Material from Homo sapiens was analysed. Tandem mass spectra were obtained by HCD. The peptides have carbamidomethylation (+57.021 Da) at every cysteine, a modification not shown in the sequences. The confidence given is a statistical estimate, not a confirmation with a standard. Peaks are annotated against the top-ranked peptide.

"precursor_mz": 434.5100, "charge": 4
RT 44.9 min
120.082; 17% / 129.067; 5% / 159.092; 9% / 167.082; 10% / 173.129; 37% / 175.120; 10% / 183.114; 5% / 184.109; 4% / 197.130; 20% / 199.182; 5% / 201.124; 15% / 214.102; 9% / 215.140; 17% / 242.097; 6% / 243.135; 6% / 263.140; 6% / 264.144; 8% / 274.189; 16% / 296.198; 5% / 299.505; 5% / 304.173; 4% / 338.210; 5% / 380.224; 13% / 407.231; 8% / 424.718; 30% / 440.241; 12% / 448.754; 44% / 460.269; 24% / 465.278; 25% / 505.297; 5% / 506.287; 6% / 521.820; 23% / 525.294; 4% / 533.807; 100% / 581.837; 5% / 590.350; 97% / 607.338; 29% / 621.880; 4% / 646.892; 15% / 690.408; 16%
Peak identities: 506.29 = y4; 448.75 = y7++; 299.51 = y7+++; 505.30 = y8++; 533.81 = y9++; 590.35 = y10++; 646.89 = y11++; 690.41 = y12++; 243.14 = b2; 440.24 = y7-NH3++; 525.29 = y9-NH3++; 581.84 = y10-NH3++; 338.21 = b3-H2O; 215.14 = a2; 173.13 = int. LS-CO; 183.11 = int. LS-H2O; 201.12 = int. LS
Best hit: EILSILGLPHRPRPH [near certain]
Modifications: none | Formula: C79H131N25O19 | Calculated monoisotopic mass: 1734.0053 Da | Precursor mass error: +3.2 ppm | Share of listed intensity explained: 58% | Cleavages seen: 8 of 14 | Protein match: Bone morphogenetic protein 7 (BMP7, P18075) | Taxon: Homo sapiens | Neutral mass: 1734.011 Da | Stretches of unproven order: E1-I2, P9-R11, P12-H15